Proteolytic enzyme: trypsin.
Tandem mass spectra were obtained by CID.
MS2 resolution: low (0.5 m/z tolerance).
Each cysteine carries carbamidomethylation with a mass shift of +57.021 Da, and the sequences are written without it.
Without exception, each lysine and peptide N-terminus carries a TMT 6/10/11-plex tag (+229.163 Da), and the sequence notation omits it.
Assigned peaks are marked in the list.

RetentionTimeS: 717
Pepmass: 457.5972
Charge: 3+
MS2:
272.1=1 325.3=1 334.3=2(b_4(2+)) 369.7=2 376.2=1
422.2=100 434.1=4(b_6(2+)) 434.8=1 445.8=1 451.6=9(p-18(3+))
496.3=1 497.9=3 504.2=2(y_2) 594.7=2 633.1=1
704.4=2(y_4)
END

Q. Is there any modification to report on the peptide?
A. No modification to report.

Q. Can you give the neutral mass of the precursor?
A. 1369.770 Da. Working: subtract the proton mass 1.00728 from the m/z, then multiply by 3.

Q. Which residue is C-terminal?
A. Lysine (K)

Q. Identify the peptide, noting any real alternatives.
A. AHTQAEQK
P(correct): 98%
Other possibilities: none found

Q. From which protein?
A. Max-like protein X (Mlx, O08609), residues 133 to 140.